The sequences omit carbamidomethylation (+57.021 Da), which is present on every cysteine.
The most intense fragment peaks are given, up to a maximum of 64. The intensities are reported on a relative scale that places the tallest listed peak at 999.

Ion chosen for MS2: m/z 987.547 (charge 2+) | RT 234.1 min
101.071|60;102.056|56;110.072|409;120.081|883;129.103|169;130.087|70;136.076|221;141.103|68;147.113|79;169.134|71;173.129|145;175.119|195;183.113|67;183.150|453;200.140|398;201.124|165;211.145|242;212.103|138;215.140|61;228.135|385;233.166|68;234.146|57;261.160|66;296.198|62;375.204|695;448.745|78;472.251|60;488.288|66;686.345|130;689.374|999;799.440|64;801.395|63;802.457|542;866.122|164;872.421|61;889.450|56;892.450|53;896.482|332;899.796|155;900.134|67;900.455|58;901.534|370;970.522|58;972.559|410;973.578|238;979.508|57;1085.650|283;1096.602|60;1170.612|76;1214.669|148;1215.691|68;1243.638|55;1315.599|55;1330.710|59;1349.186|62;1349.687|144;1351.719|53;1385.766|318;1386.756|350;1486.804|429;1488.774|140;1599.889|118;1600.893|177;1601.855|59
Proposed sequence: NLFLTGN(deam)QLAVLPAGAFAR (confidence 50%); alternatively NLFLTGNQ(deam)LAVLPAGAFAR (confidence 50%)
The doubt is over which residue is modified.
Species: Homo sapiens
Neutral mass: 1973.079 Da
Ions assigned (top candidate): 175.119 (y1 +R) | 689.374 (y7) | 802.457 (y8 +L) | 901.534 (y9 +V) | 972.559 (y10 +A) | 1085.650 (y11 +L) | 1385.766 (y14 +GN(deam)Q) | 1486.804 (y15 +T) | 1599.889 (y16 +L) | 228.135 (b2 +NL) | 375.204 (b3 +F) | 488.288 (b4 +L) | 889.450 (b8) | 872.421 (b8-NH3) | 200.140 (a2) | 183.150 (internal LP-CO) | 211.145 (internal LP) | 215.140 (internal LT) | 233.166 (internal LF-CO) | 261.160 (internal LF) | 101.071 (Imm-Q) | 120.081 (Imm-F) | 1600.893 (y16 isotope)

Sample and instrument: Material from Homo sapiens was analysed. Sample details: material: cells; extract: HLA class I bound peptides (immunoprecipitation); fraction: SCX fraction 3. Ion dissociation was performed by HCD.